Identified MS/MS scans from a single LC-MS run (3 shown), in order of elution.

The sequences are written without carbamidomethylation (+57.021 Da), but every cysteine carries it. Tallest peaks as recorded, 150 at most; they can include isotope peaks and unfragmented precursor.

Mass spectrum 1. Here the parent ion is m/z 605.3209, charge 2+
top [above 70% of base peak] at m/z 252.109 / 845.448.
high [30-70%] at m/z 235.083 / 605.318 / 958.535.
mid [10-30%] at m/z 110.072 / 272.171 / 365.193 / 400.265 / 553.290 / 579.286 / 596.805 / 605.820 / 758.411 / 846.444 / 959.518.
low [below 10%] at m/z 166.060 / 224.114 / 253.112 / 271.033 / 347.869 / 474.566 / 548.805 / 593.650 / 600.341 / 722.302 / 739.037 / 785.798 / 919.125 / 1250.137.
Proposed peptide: NHISGTAEKPR
Match confidence: 0.99
Could also be: n/a
Calculated monoisotopic mass: 1208.6262 Da; Precursor error: +0.9 ppm; Explained intensity: 80%; Protein match: Large ribosomal subunit protein uL18 (rplR, B0MGV3); Protein's organism: Anaerostipes caccae; Measured neutral mass: 1208.627 Da
Annotated peaks: 110.07 = immonium H, 224.11 = a(2), 235.08 = b(2)-NH3, 252.11 = b(2), 253.11 = b(2) M+1, 272.17 = y(2), 365.19 = b(3), 400.27 = y(3), 596.81 = parent-NH3++, 600.34 = y(5), 605.32 = parent++, 605.82 = parent++ M+1, 758.41 = y(7), 845.45 = y(8), 846.44 = y(8) M+1, 958.54 = y(9)

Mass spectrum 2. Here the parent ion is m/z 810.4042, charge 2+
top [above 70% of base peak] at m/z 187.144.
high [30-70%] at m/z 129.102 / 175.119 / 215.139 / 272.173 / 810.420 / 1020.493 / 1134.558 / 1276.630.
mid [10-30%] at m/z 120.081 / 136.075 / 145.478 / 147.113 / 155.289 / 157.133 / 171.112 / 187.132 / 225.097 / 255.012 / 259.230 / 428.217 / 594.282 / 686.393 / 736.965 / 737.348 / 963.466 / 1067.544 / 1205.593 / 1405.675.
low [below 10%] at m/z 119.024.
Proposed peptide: TIEAATEEEVEATVK
Match confidence: 0.90
Could also be: n/a
Calculated monoisotopic mass: 1618.7938 Da; Precursor error: +0.1 ppm; Explained intensity: 40%; Protein match: Trans-2-enoyl-CoA reductase [NADH] (fabV, B0MCC2); Protein's organism: Anaerostipes caccae; Measured neutral mass: 1618.794 Da
Annotated peaks: 129.10 = y(1)-H2O, 147.11 = y(1), 187.14 = a(2), 215.14 = b(2), 1134.56 = y(10), 1205.59 = y(11), 1276.63 = y(12), 1405.68 = y(13)

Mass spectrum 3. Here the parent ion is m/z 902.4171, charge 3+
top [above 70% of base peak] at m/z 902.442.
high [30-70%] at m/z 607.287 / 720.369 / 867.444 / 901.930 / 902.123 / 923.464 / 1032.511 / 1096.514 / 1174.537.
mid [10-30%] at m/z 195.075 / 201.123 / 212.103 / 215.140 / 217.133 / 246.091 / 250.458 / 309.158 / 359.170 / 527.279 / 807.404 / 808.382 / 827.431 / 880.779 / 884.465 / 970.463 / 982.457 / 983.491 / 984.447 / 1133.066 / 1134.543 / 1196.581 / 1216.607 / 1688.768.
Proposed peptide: NPFSLDSKEPTTEYNDFIM(+15.99)GEVR
Match confidence: 0.90
Could also be: n/a
Calculated monoisotopic mass: 2704.2327 Da; Precursor error: -1.2 ppm; Explained intensity: 34%; Protein match: Pyruvate:ferredoxin oxidoreductase (nifJ, B0MBA7); Protein's organism: Anaerostipes caccae; Measured neutral mass: 2704.229 Da
Annotated peaks: 195.08 = b(2)-NH3, 212.10 = b(2), 359.17 = b(3), 607.29 = y(5), 720.37 = y(6), 867.44 = y(7), 982.46 = y(8), 984.45 = b(17)-H2O++, 1032.51 = y(9)-CH4SO, 1096.51 = y(9), 1216.61 = b(11)

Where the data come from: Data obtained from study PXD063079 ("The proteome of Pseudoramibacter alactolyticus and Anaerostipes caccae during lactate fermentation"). The study's record names Anaerostipes caccae and Pseudoramibacter alactolyticus. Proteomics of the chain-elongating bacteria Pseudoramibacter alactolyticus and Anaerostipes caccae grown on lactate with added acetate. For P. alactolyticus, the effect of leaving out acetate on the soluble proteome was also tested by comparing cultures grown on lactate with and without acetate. Experimental condition: material: cells; time: mid-exponential phase. Digestion was done with trypsin. Instrument and fragmentation method: Q Exactive, HCD.